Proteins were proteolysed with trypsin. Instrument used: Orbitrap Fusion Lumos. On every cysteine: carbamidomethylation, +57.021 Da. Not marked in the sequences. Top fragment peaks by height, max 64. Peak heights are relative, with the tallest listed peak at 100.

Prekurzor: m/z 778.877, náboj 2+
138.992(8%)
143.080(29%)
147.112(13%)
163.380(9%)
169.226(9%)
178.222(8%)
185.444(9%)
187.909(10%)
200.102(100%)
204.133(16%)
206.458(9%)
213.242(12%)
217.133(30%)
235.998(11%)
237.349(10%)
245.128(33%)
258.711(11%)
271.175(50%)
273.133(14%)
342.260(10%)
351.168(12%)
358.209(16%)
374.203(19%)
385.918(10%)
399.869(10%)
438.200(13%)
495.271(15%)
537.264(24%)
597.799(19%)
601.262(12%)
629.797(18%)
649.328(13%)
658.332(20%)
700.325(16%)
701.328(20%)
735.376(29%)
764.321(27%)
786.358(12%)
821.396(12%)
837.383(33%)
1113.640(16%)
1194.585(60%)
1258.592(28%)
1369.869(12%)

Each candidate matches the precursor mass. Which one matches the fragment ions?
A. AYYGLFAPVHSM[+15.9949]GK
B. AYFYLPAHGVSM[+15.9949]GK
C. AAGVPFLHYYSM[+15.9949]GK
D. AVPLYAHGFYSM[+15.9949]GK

Answer: C (AAGVPFLHYYSM[+15.9949]GK). b and y ions that find a matching peak: 4 for A, 6 for B, 10 for C and 5 for D.

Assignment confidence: 99%
Ion assignments:
200.102 → b3+
1194.585 → y10-CH4SO+
837.383 → y7-CH4SO+
143.080 → b2+
1258.592 → y10+
764.321 → y6+
537.264 → y5-CH4SO+
658.332 → internal-PFLHY
597.799 → y10-CH4SO++
374.203 → y4-CH4SO+
629.797 → y10++
358.209 → internal-PFL
204.133 → y2+
700.325 → y6-CH4SO+
495.271 → internal-PFLH
438.200 → y4+
147.112 → y1+
821.396 → internal-PFLHYY
601.262 → y5+
351.168 → y3+